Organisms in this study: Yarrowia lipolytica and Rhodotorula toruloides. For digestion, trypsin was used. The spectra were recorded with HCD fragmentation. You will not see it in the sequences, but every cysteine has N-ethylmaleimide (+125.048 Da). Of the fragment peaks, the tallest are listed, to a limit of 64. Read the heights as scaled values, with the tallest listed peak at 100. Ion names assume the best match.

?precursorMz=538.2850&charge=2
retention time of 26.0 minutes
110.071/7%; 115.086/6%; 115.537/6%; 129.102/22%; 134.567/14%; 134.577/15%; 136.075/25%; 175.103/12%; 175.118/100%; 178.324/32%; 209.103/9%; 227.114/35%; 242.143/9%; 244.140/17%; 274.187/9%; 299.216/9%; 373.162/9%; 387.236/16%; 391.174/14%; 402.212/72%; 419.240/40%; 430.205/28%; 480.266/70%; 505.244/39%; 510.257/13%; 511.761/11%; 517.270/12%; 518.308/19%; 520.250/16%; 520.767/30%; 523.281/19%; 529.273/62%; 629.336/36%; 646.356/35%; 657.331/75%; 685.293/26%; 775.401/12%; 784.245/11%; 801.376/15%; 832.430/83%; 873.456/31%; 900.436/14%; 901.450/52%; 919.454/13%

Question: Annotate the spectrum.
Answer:
y1 +R 175.12
y3 +PF 419.24
y4 +V 518.31
y6 +EQ 775.40
y7 +G 832.43
b2 +SR 244.14
b4 +GE 430.21
b6 +QV 657.33
b8 +PF 901.45
y3-NH3 402.21
y5-NH3 629.34
b2-NH3 227.11
a8 873.46

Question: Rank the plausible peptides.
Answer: SRGEQVPFR
Probability correct: 0.99

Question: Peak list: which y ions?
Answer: y1, y3, y4, y6 and y7.